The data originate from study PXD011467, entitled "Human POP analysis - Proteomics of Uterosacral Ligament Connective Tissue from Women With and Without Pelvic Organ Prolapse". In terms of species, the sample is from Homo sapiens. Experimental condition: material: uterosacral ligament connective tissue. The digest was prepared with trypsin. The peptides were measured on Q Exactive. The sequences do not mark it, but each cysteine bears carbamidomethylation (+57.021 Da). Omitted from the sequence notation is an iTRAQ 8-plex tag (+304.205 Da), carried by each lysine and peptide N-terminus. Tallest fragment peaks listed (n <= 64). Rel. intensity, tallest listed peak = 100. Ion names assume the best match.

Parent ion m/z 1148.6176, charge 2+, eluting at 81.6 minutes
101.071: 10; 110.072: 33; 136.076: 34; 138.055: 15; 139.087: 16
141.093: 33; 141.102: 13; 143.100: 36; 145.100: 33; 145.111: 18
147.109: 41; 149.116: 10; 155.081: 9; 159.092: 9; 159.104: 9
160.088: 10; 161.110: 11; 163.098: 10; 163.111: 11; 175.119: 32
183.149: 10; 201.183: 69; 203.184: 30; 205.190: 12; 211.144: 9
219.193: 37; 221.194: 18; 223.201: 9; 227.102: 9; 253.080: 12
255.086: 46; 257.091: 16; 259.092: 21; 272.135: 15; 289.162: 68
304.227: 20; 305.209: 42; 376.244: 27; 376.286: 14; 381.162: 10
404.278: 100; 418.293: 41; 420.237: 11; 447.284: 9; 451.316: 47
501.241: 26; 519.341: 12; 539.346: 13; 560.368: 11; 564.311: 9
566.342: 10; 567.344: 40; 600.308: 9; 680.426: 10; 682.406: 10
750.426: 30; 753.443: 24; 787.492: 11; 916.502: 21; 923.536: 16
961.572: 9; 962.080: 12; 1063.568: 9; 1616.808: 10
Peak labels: 175.12 y1 | 289.16 y2 | 501.24 y4 | 600.31 y5 | 923.54 y8 | 1616.81 y14 | 404.28 b1 | 567.34 b2 | 680.43 b3 | 272.14 y2-17 | 376.29 a1 | 539.35 a2 | 136.08 imm(Y) | 159.09 imm(W)
First choice: VYIGSFWSQ[Deamidated]PLLVPDNR
ID confidence: 0.80
Other contenders: VYIGSFWSQPLLVPDNR with an M+1 precursor (prob. 0.10)
Measured neutral mass: 2295.221 Da